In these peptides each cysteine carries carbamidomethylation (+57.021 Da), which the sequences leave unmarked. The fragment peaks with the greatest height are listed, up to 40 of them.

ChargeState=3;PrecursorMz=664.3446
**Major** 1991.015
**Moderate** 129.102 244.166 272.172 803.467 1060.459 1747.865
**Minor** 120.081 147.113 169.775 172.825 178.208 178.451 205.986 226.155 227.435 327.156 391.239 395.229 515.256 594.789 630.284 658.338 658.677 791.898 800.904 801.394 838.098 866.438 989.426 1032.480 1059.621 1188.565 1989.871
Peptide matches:
1) RKDDDNSTGAKPTLTFPK [99%]
Modified residues: none | Elemental formula: C85H139N25O30 | Theoretical neutral mass: 1990.0120 Da | Precursor mass error: +0.0 ppm | Intensity explained: 87% | Bond coverage: 9 of 17 | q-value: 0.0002 | Species: Trichoplusia ni | Measured neutral mass: 1990.012 Da | Order not fixed by the main ion series: R1-D4, N6-T8, P12-T15
Ion assignments:
prec: 1991.015
y2: 244.166
y7: 803.467
b10: 1060.459
b16: 1747.865
y1-H2O: 129.102
y2-H2O: 226.155
prec-NH3+++: 658.677
b11: 1188.565
b15++: 800.904
b5: 630.284
b9: 989.426
prec-H2O+++: 658.338
b4: 515.256
y10: 1059.621
b15-H2O++: 791.898
immonium F: 120.081
b11++: 594.789
y3: 391.239
y1: 147.113

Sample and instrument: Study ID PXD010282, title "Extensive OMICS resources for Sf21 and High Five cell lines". The study's record names Spodoptera frugiperda and Trichoplusia ni. Conditions of this sample: strain: High Five; material: cells; extract: tryptic peptides, high pH reversed-phase prefractionated; method: MaxQuant Andromeda peak list, HCD FTMS. Enzymatic digestion was performed using trypsin. Charge deconvolution was applied to those fragments whose charge was readable.